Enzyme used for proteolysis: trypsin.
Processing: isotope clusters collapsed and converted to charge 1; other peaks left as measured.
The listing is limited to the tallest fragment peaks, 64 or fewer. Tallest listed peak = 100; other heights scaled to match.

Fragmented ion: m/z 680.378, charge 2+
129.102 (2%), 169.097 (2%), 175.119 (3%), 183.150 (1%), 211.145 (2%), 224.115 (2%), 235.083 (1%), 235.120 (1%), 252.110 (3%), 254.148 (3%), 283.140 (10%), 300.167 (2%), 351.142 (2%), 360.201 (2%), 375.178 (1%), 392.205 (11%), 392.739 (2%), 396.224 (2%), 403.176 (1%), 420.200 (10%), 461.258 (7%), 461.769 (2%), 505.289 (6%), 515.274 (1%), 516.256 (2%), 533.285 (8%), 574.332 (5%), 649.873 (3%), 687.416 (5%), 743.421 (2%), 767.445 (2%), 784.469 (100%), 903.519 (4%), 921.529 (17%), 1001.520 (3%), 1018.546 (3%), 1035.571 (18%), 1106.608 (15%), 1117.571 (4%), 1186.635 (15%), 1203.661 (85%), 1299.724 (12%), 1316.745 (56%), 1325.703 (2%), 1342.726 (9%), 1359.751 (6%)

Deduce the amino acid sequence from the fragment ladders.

The precursor ion (m/z 680.378, charge 2+) has a neutral mass of 1358.741 Da.

y ladder (C-terminus first), start = water + proton (19.018):
y1 175.119: +156.101 = R
y3 360.201: +185.082 = possibly A + N, or G + Q (order not shown)
y5 574.332: +214.131 = possibly L/I + T (order not shown)
y6 687.416: +113.084 = L/I
y7 784.469: +97.053 = P
y8 921.529: +137.060 = H
y9 1035.571: +114.042 = N
y10 1106.608: +71.037 = A
y11 1203.661: +97.053 = P
Remainder from the last y ion to MH+: 156.09 = possibly R, or G + V (order not shown)

From these steps alone: <gap 156.09>PANHPL<gap 214.131><gap 185.082>R. Each L may be isoleucine.

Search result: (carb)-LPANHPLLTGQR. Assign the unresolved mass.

156.09 Da is (carb)-L, whose residues add up to 156.090.
214.131 Da is LT, whose residues add up to 214.132.
185.082 Da is GQ, whose residues add up to 185.080.
Its calculated mass is 1358.742 Da, and the precursor gives 1358.741.

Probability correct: 90%
Identified fragments: a1 at 129.102, int. PA at 169.097, y1 at 175.119, int. PL-28 at 183.150, int. PL at 211.145, int. NH-28 at 224.115, int. HP at 235.120, int. NH at 252.110, b2 at 254.148, int. PAN at 283.140, y3 at 360.201, y7^2+ at 392.739, int. PANH at 420.200, y5 at 574.332, y6 at 687.416, y7-17 at 767.445, y7 at 784.469, y8-18 at 903.519, y8 at 921.529, y9-17 at 1018.546, y9 at 1035.571, y10 at 1106.608, y11-17 at 1186.635, y11 at 1203.661, precursor at 1359.751